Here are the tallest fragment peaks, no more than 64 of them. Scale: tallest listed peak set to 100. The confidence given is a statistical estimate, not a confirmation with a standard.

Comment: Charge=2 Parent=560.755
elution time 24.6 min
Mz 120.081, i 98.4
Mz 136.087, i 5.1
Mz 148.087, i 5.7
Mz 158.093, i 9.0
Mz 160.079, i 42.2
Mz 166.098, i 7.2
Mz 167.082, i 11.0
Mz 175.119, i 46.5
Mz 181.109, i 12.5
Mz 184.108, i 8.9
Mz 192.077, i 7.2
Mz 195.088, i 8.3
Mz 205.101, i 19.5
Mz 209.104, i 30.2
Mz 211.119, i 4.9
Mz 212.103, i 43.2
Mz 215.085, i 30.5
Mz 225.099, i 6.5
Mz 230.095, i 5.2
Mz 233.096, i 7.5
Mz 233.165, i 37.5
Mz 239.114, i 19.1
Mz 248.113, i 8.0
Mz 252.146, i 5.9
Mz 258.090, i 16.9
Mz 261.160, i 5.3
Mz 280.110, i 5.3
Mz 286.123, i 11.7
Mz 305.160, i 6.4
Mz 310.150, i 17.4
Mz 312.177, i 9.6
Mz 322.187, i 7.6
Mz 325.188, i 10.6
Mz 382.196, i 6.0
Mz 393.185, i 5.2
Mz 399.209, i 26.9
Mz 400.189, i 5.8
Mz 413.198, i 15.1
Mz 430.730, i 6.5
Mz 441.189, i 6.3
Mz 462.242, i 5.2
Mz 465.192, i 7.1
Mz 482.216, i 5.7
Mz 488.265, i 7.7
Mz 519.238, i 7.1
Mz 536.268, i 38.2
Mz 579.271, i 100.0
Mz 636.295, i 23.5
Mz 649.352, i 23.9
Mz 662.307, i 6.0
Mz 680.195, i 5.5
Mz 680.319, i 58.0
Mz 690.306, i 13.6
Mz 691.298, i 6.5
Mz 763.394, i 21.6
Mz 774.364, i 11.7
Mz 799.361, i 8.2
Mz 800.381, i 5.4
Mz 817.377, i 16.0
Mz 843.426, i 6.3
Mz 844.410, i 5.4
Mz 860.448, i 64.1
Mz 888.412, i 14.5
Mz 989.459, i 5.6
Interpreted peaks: 175.119: y1, 322.187: y2, 482.216: y3, 579.271: y4, 680.319: y5, 817.377: y6, 888.412: y7, 989.459: y8, 233.096: b2, 441.189: b4, 158.093: y1-17, 305.160: y2-17, 465.192: y3-17, 662.307: y5-18, 799.361: y6-18, 400.189: y6-18^2, 215.085: b2-18, 286.123: b3-18, 205.101: a2, 413.198: a4, 181.109: int(AH-28), 209.104: int(AH), 211.119: int(HT-28), 230.095: int(PC(cam)-28), 239.114: int(HT), 258.090: int(PC(cam)), 310.150: int(TAH), 120.081: immonium F
Peptide call: MTAHTPC(cam)FR
P(correct): 99%
PTMs: carbamidomethylation on C7
Formula: C47H73N15O13S2
Matched intensity: 53%
Protein: Serine--tRNA ligase (serS, B4EV93)
Location: 259-267
Looks chimeric with: FLPNLHSHR [z=2] - 261.160: b2, 312.177: y2, 399.209: y3, 536.268: y4, 649.352: y5, 763.394: y6, 860.448: y7

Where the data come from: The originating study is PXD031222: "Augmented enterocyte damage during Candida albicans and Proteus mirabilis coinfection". The study covers Candida albicans and Proteus mirabilis HI4320. Conditions of this sample: strain: HI4320; medium: KBM cell culture medium; treatment: none (unconditioned medium); time: 5 h. Enzyme used for proteolysis: trypsin. Acquisition was done on Q Exactive HF.